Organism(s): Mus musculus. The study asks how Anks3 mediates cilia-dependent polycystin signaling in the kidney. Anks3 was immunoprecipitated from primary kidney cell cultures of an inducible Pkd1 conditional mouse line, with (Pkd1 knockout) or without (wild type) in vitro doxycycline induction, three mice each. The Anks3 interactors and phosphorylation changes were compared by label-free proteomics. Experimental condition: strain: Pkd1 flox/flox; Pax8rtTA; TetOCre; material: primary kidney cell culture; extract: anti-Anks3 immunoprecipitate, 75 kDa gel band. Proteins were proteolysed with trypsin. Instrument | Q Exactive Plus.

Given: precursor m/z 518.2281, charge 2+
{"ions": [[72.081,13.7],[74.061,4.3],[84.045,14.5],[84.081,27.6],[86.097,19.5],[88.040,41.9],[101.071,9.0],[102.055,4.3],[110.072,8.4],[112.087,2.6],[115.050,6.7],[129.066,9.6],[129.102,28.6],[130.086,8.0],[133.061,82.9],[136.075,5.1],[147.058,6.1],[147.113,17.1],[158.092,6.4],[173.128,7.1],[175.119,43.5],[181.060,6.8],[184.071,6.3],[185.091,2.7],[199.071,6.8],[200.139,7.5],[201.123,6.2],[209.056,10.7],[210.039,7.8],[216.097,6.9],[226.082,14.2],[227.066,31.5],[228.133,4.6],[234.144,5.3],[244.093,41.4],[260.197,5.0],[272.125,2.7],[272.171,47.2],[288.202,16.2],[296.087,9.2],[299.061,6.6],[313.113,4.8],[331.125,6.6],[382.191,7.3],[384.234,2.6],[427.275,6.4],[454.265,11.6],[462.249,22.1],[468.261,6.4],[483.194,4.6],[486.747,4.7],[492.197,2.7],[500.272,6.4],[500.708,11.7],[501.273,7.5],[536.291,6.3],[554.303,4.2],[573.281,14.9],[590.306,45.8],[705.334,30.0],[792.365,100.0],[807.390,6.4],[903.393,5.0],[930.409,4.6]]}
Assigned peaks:
792.365  y6
590.306  y4
175.119  y1
88.040  a1
244.093  b2
227.066  b2-NH3
705.334  y5
462.249  y3
86.097  L/I immonium
288.202  y2
573.281  y4-NH3
84.045  Q-NH3 immonium
226.082  b2-H2O
101.071  Q immonium
216.097  a2
331.125  b3
158.092  y1-NH3
903.393  y7-NH3
313.113  b3-H2O
112.087  R-NH3 immonium
Suggested sequence: DQSDQC[Propionamide]LR
Probability correct: 0.90
PTMs: propionamide on C6
Chemical formula: C39H66N14O17S
Calculated monoisotopic mass: 1034.4451 Da
Precursor mass error: -3.3 ppm
Backbone bonds with an ion: 6 of 7
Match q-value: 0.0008
Residues the ladder does not order: D1-Q2